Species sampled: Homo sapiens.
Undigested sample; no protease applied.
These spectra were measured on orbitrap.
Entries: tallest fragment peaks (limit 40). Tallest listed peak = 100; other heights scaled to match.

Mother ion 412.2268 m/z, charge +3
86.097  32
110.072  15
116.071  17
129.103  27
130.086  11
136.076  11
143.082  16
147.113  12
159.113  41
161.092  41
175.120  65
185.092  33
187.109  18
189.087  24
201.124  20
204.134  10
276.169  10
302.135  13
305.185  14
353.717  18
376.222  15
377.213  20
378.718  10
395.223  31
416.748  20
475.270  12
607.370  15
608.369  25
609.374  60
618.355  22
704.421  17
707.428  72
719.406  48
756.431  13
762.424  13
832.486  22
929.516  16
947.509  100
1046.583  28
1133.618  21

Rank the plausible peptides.
TSVDLTNKATGK, almost certain

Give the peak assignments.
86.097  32 [imm L/I]
110.072  15 [?]
116.071  17 [?]
129.103  27 [y1-18]
130.086  11 [y1-17]
136.076  11 [?]
143.082  16 [?]
147.113  12 [y1]
159.113  41 [?]
161.092  41 [a2]
175.120  65 [?]
185.092  33 [?]
187.109  18 [y2-17]
189.087  24 [b2]
201.124  20 [?]
204.134  10 [y2]
276.169  10 [?]
302.135  13 [SVD internal]
305.185  14 [y3]
353.717  18 [?]
376.222  15 [y4]
377.213  20 [?]
378.718  10 [?]
395.223  31 [?]
416.748  20 [y8^2]
475.270  12 [?]
607.370  15 [?]
608.369  25 [?]
609.374  60 [?]
618.355  22 [y6]
704.421  17 [?]
707.428  72 [?]
719.406  48 [y7]
756.431  13 [?]
762.424  13 [?]
832.486  22 [y8]
929.516  16 [y9-18]
947.509  100 [y9]
1046.583  28 [y10]
1133.618  21 [y11]

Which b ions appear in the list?
b2.